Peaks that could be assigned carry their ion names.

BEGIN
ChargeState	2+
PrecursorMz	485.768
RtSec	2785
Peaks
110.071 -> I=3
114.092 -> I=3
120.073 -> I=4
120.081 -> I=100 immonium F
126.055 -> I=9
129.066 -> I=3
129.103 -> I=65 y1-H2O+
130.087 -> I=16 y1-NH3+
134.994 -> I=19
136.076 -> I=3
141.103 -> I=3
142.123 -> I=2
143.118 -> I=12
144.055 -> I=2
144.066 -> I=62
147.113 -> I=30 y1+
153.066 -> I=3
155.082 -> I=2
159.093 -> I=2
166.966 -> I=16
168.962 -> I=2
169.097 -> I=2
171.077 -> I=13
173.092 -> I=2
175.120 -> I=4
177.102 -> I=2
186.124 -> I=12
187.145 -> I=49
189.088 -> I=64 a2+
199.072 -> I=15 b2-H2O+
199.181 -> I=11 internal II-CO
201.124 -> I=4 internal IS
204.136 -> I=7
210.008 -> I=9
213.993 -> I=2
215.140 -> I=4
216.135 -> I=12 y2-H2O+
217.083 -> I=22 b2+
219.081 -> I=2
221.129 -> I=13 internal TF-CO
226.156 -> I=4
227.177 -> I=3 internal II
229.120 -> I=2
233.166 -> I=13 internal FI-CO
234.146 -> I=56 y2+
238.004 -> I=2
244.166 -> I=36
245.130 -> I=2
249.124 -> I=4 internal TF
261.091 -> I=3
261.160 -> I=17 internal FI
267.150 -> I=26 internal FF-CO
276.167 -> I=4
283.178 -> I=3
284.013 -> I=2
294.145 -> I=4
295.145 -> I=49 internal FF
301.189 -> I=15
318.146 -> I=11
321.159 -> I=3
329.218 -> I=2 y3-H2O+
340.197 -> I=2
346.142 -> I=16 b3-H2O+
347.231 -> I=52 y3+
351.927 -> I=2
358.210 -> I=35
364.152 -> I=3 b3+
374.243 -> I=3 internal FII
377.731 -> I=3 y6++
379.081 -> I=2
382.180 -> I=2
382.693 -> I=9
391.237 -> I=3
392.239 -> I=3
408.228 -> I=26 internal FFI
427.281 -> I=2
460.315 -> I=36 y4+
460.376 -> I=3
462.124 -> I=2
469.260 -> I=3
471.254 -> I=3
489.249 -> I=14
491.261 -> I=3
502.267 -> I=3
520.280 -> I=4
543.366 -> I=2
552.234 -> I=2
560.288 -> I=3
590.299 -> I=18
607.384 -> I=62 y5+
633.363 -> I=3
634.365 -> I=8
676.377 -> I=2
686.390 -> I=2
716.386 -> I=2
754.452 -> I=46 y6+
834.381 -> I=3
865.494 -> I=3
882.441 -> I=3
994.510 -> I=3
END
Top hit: DTFFIISK
Posterior probability: 99%
Formula: C47H71N9O13
Bonds covered: 6 of 7
Species: Homo sapiens
Observed mass: 969.521 Da
Order taken from the database: D1-T2

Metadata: Sample organism: Homo sapiens. How were the ions fragmented? By HCD.